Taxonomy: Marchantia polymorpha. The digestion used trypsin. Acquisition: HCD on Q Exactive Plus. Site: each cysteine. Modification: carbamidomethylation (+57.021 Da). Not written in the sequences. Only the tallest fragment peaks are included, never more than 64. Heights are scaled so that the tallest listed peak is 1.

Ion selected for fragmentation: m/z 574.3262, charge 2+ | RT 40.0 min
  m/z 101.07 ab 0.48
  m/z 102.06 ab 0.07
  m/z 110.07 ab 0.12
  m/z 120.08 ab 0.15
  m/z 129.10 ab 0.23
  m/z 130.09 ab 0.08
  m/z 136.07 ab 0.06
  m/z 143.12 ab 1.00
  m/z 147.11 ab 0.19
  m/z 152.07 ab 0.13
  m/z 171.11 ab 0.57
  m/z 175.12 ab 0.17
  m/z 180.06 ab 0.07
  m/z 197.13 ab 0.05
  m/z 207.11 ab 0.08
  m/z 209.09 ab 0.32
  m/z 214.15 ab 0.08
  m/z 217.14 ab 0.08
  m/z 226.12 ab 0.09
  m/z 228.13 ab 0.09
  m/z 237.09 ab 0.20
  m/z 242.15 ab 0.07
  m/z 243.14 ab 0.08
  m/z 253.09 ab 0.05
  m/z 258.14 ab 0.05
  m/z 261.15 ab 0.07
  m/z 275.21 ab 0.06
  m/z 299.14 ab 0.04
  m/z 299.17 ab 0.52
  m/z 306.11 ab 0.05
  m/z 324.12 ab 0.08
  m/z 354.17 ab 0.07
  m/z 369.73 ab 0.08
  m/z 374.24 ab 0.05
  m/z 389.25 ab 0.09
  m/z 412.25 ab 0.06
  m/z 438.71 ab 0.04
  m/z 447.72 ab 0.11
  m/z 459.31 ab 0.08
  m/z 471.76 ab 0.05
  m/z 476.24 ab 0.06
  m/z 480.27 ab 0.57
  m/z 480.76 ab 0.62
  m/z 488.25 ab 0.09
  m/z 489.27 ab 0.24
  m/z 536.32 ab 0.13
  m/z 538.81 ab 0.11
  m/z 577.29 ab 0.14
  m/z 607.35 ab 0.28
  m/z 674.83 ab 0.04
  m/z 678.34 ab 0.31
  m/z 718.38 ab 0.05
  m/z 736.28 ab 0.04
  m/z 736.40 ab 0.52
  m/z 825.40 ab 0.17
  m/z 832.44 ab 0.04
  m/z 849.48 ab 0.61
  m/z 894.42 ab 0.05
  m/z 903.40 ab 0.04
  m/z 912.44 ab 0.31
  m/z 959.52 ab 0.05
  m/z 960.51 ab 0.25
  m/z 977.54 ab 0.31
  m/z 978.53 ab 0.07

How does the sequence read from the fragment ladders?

The precursor, m/z 574.3262 with charge state 2+, has neutral mass 1146.638 Da.

y ladder, read from the C-terminal end, beginning with water plus a proton (19.018):
y1 147.11: +128.09 = K
y2 275.21: +128.10 = K
y3 389.25: +114.04 = N
y4 536.32: +147.07 = F
y5 607.35: +71.03 = A
y6 736.40: +129.05 = E
y7 849.48: +113.08 = L/I
y8 977.54: +128.06 = Q
Taking the last y ion from MH+ leaves 170.11 = a gap consistent with A + V, or G + L/I

b series | from N-terminus | start H+ (1.007):
b2 171.11: +170.10 = a gap consistent with A + V, or G + L/I
b3 299.17: +128.06 = Q
b4 412.25: +113.08 = L/I

Combined: [170.10]QLEAFNKK. These steps give only the mass of each gap. L = Leu or Ile.

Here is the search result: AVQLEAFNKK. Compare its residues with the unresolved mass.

170.10 Da is AV, whose residues add up to 170.106.
The whole peptide comes to 1146.640 Da, against 1146.638 measured.

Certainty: very strong, 99%
Matched peaks: {"101.07": "imm(Q)", "102.06": "imm(E)", "120.08": "imm(F)", "129.10": "y1-18", "130.09": "y1-17", "143.12": "a2", "147.11": "y1", "171.11": "b2", "214.15": "internal QL-28", "228.13": "internal VQ", "242.15": "internal QL", "243.14": "internal NK", "275.21": "y2", "299.17": "b3", "389.25": "y3", "412.25": "b4", "480.27": "y8-18(2+)", "480.76": "y8-17(2+)", "489.27": "y8(2+)", "536.32": "y4", "538.81": "y9(2+)", "607.35": "y5", "718.38": "y6-18", "736.40": "y6", "849.48": "y7", "959.52": "y8-18", "960.51": "y8-17", "977.54": "y8"}